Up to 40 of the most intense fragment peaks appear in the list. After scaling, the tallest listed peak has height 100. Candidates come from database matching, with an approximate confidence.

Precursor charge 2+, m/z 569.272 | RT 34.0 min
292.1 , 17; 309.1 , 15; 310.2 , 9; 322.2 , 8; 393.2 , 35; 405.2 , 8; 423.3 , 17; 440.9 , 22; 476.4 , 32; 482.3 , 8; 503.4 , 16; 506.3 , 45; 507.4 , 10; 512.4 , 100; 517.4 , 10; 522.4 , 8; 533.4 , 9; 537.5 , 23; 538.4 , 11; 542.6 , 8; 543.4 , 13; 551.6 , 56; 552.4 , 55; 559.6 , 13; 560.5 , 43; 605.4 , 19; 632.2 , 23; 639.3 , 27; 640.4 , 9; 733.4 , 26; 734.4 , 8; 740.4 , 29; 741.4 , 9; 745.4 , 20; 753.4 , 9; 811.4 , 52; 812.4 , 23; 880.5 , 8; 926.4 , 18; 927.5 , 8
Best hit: DAAM(ox)QVLAM(ox)R
Conf.: 99%
Mods: oxidation on M4 and oxidation on M9
Matched intensity: 36%
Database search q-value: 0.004
Stretches of unproven order: D1-A2, M9-R10
Annotation:
m/z 322.2: y2+
m/z 393.2: y3+
m/z 405.2: b4+
m/z 440.9: y7++
m/z 476.4: y8++
m/z 506.3: y4+
m/z 507.4: y4+ iso1
m/z 533.4: b5+
m/z 560.5: p-H2O++
m/z 605.4: y5+
m/z 632.2: b6+
m/z 733.4: y6+
m/z 734.4: y6+ iso1
m/z 745.4: b7+
m/z 880.5: y7+

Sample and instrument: Digestion enzyme: trypsin. Setup: LTQ Orbitrap Velos, CID. The fragment scans are low resolution (about ±0.5 m/z).